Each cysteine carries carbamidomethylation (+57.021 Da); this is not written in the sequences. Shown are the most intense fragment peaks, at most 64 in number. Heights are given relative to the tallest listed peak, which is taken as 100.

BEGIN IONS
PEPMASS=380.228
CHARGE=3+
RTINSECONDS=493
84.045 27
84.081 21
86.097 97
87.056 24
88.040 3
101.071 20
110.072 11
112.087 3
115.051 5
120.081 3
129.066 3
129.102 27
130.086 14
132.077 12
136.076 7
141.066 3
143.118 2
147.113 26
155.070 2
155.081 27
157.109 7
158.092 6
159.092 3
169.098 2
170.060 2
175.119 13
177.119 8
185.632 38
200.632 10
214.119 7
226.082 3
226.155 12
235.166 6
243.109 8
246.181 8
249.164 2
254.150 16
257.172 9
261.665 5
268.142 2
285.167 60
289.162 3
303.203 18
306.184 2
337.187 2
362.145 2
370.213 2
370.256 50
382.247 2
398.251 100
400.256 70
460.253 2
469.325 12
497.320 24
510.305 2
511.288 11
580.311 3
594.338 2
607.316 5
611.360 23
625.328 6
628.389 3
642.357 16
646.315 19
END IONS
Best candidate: RQIVNQPGVK (confident)
Modifications: none | Monoisotopic mass: 1137.6618 Da | Cleavages seen: 8 of 9 | Source protein: Uncharacterized protein (MXAN_2674, Q1D8Y2) | Position in protein: 77-86 | Organism: Myxococcus xanthus
Peak annotations: Imm-Q-NH3 84.05; Imm-K-NH3 84.08; Imm-L/I 86.10; Imm-N 87.06; Imm-Q 101.07; Imm-R-NH3 112.09; y1-H2O+ 129.10; y1-NH3+ 130.09; y1+ 147.11; internal PG 155.08; y4++ 200.63; internal VN 214.12; internal NQ 243.11; y2+ 246.18; b4++ 249.16; internal PGV 254.15; a2+ 257.17; b2-NH3+ 268.14; b2+ 285.17; y3+ 303.20; b5++ 306.18; b6++ 370.21; a3+ 370.26; y4-H2O+ 382.25; b3+ 398.25; y4+ 400.26; a4+ 469.33; b4+ 497.32; y5-NH3+ 511.29; b5-NH3+ 594.34; b5+ 611.36; y6-NH3+ 625.33; y6+ 642.36

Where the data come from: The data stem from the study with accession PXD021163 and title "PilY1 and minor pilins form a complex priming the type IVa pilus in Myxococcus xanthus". The sample was obtained from Myxococcus xanthus DK 1622. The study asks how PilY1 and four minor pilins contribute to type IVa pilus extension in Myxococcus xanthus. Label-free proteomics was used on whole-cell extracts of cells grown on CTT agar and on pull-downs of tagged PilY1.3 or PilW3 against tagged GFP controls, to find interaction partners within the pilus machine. Digestion enzyme: trypsin. Source instrument: Q Exactive.